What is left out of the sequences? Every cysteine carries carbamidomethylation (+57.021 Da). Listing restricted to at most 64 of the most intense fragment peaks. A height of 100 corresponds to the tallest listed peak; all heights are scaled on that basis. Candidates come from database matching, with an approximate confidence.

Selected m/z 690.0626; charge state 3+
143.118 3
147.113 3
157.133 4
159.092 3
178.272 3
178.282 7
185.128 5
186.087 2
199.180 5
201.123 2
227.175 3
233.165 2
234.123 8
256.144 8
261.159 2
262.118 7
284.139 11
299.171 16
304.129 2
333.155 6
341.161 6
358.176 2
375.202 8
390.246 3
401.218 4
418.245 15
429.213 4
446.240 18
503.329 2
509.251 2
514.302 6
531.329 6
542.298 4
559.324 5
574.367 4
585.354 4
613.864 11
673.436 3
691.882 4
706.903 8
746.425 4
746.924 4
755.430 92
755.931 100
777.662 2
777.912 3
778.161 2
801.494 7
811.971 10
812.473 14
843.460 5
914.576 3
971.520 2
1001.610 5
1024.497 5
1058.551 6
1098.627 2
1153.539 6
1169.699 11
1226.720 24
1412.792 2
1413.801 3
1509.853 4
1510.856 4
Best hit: LANFIPWGPASIQVALSRK (confident)
Elemental formula: C97H154N26O24
Monoisotopic mass: 2067.1629 Da
Mass error: +1.5 ppm
Observed mass: 2067.166 Da
Peak identities:
143.118 3 n/a
147.113 3 y1
157.133 4 a2
159.092 3 Imm-W
178.272 3 n/a
178.282 7 n/a
185.128 5 b2
186.087 2 internal-AN
199.180 5 n/a
201.123 2 internal-SI
227.175 3 n/a
233.165 2 internal-FI-CO
234.123 8 internal-NF-CO
256.144 8 internal-PW-CO
261.159 2 internal-FI
262.118 7 internal-NF
284.139 11 internal-PW
299.171 16 b3
304.129 2 n/a
333.155 6 internal-ANF
341.161 6 internal-PWG
358.176 2 n/a
375.202 8 internal-NFI
390.246 3 y3
401.218 4 n/a
418.245 15 a4
429.213 4 b4-NH3
446.240 18 b4
503.329 2 y4
509.251 2 internal-PWGPA
514.302 6 n/a
531.329 6 a5
542.298 4 b5-NH3
559.324 5 b5
574.367 4 y5
585.354 4 y11(2+)
613.864 11 y12(2+)
673.436 3 y6
691.882 4 n/a
706.903 8 y13(2+)
746.425 4 y14-H2O(2+)
746.924 4 y14-NH3(2+)
755.430 92 y14(2+)
755.931 100 y14(2+) isotope
777.662 2 n/a
777.912 3 n/a
778.161 2 n/a
801.494 7 y7
811.971 10 y15(2+)
812.473 14 y15(2+) isotope
843.460 5 n/a
914.576 3 y8
971.520 2 n/a
1001.610 5 y9
1024.497 5 n/a
1058.551 6 n/a
1098.627 2 n/a
1153.539 6 n/a
1169.699 11 y11
1226.720 24 y12
1412.792 2 y13
1413.801 3 y13 isotope
1509.853 4 y14
1510.856 4 y14 isotope

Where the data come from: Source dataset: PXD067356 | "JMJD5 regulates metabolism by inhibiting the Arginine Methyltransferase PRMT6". The study's record names Homo sapiens and Mus musculus. The peptides result from digestion with trypsin. The instrument was Orbitrap Fusion Lumos, and the fragmentation method was HCD.